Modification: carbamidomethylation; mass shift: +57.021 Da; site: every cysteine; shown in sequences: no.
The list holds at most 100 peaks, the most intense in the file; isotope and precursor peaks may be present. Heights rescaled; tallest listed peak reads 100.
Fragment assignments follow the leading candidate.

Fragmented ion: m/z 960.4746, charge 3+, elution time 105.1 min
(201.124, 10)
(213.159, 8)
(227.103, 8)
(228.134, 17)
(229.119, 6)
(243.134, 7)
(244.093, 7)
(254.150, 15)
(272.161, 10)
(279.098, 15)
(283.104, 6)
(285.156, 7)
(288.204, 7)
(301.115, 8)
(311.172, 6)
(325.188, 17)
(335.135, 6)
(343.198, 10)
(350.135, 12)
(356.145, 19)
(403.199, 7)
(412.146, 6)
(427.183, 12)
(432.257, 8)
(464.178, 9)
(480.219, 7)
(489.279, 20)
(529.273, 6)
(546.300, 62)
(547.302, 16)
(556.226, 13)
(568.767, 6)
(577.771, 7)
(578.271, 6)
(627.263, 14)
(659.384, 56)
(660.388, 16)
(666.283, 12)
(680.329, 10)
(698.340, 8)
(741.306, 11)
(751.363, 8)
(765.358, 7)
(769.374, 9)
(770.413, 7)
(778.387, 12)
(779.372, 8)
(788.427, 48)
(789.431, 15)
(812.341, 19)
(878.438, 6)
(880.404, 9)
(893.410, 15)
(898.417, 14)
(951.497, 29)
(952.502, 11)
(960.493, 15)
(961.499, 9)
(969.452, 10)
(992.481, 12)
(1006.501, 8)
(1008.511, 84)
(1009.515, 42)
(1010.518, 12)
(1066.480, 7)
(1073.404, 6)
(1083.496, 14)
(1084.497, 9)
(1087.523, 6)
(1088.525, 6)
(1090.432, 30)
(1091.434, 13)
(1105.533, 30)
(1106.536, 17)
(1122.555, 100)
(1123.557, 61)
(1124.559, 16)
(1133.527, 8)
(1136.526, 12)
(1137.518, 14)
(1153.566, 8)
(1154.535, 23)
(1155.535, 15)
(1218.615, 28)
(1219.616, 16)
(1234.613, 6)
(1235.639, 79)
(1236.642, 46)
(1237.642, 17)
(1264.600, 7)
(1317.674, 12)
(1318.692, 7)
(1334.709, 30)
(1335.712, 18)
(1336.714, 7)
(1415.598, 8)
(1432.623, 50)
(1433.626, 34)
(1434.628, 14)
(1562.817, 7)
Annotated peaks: 288.20 (y2 +IR), 432.26 (y4 +GS), 489.28 (y5 +G), 546.30 (y6 +G), 659.38 (y7 +L), 788.43 (y8 +E), 951.50 (y9 +Y), 1008.51 (y10 +G), 1122.56 (y11 +N), 1235.64 (y12 +L), 1334.71 (y13 +V), 1562.82 (y15 +DI), 272.16 (b3 +LGT), 343.20 (b4 +A), 698.34 (b7 +PEE), 769.37 (b8 +A), 898.42 (b9 +E), 969.45 (b10 +A), 1083.50 (b11 +N), 1154.54 (b12 +A), 1432.62 (b14 +YD), 529.27 (y6-NH3), 770.41 (y8-H2O), 1105.53 (y11-NH3), 1218.62 (y12-NH3), 1317.67 (y13-NH3), 254.15 (b3-H2O), 325.19 (b4-H2O), 680.33 (b7-H2O), 751.36 (b8-H2O), 880.40 (b9-H2O), 1066.48 (b11-NH3), 1136.53 (b12-H2O), 1415.60 (b14-NH3), 201.12 (SI internal), 213.16 (IV internal), 227.10 (PE internal), 228.13 (LN internal), 229.12 (DI internal), 243.13 (EL internal), 279.10 (YD internal), 285.16 (LNG internal), 335.14 (NGY internal), 350.14 (AYD internal), 356.15 (PEE internal), 427.18 (APEE internal), 464.18 (NAYD internal), 556.23 (PEEAE internal), 627.26 (PEEAEA internal), 547.30 (y6 iso1), 660.39 (y7 iso1), 789.43 (y8 iso1), 952.50 (y9 iso1), 1009.52 (y10 iso1), 1010.52 (y10 iso2), 1084.50 (b11 iso1), 1106.54 (y11-NH3 iso1), 1123.56 (y11 iso1), 1124.56 (y11 iso2), 1155.54 (b12 iso1), 1219.62 (y12-NH3 iso1), 1236.64 (y12 iso1), 1237.64 (y12 iso2), 1335.71 (y13 iso1), 1336.71 (y13 iso2), 1433.63 (b14 iso1), 1434.63 (b14 iso2)
Likeliest peptide: LGTAPEEAEANAYDIVLNGYELGGGSIR
Match probability: 0.99
Close rivals: none in contention
Modifications: none; Precursor mass error: +1.2 ppm; Bonds covered: 21 of 27; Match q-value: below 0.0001; Source protein: Aspartate--tRNA ligase (aspS, P67014); Neutral mass: 2878.402 Da

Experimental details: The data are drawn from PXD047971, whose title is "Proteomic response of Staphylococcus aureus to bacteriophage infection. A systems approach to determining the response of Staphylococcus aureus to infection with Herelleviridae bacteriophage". Derived from Staphylococcus aureus. Cells were lysed with lysostaphin and deoxycholate, reduced with TCEP, alkylated with chloroacetamide, precipitated with chloroform-methanol, digested with trypsin and desalted on C18. Analysis was by nanoLC reversed-phase C18 on a Q Exactive HF-X with nano-ESI. Peptides were produced with trypsin as the protease.